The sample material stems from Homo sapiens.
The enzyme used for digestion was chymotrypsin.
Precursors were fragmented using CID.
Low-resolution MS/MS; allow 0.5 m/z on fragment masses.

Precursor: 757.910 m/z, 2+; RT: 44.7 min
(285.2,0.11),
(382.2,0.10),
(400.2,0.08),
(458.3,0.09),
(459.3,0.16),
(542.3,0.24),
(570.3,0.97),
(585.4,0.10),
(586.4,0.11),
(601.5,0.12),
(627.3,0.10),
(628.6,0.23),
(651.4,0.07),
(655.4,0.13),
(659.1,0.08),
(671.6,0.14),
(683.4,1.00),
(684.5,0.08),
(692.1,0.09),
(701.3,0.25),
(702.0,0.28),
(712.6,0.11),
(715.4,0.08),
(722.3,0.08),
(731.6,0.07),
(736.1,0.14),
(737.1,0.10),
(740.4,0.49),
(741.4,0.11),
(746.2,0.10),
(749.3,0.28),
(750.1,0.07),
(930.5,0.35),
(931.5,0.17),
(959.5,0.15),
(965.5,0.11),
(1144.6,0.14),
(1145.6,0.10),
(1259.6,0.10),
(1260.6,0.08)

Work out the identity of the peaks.
683.4 b13-H2O++, 930.5 y9, 628.6 b11++, 931.5 y9 M+1, 1144.6 y11, 586.4 y6, 585.4 b5, 1145.6 y11 M+1, 746.2 y7, 1259.6 y12, 1260.6 y12 M+1

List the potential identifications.
#1 VRDTLPSC(+57.02)AVRAGL	99%

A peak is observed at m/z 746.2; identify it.
m/z 746.2 is assigned as y7, that is, the last 7 residues (CAVRAGL), charge 1+.

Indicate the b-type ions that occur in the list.
b5 and b11.

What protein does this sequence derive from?
N-acetylmuramoyl-L-alanine amidase (PGLYRP2, Q96PD5), residues 499 to 512.

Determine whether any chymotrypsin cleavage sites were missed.
Count: 0.